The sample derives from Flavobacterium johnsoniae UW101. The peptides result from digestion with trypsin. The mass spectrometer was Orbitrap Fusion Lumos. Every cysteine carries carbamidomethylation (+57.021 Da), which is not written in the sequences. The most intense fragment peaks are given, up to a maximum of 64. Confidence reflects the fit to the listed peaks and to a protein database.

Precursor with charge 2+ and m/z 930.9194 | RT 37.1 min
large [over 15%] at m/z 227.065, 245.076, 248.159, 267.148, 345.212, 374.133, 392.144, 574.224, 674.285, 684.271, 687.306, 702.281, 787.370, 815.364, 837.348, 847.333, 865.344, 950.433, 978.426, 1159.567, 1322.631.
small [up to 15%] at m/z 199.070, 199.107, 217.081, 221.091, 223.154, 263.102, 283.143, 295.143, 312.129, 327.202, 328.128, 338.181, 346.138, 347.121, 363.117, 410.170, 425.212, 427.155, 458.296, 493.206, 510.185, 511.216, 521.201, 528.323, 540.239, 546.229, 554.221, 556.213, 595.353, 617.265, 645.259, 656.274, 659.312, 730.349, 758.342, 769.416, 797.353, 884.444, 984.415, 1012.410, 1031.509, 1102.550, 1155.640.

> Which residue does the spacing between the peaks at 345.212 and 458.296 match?
Subtraction gives 113.084, which matches the residue mass of leucine or isoleucine (L/I) (113.084).

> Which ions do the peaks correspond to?
internal-PT = 199.107; a2 = 217.081; internal-YG = 221.091; b2-18 = 227.065; b2 = 245.076; y2 = 248.159; internal-DF = 263.102; internal-FF-28 = 267.148; internal-FF = 295.143; internal-SSH = 312.129; y3-18 = 327.202; internal-SHI = 338.181; y3 = 345.212; b3-18 = 374.133; b3 = 392.144; internal-DFF = 410.170; internal-SSHI = 425.212; internal-DSSH = 427.155; y4 = 458.296; b4-18 = 521.201; y5 = 595.353; b5 = 702.281; y7 = 769.416; y8 = 884.444; y9 = 1031.509; y10 = 1102.550; y11 = 1159.567; y12 = 1322.631

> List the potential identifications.
EDFFYGAFDSSHIPTK
Confidence: very high
Other contenders: none in contention

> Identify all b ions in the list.
b2, b3 and b5.

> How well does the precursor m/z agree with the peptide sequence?
Theory gives m/z 930.9256; the error is then -6.7 ppm.

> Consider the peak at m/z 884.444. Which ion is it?
At m/z 884.444 the ion is y8, which denotes the last 8 residues (DSSHIPTK), charge 1+.

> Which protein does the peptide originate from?
Serine protease (Fjoh_2977, A5FFM2), residues 123 to 138.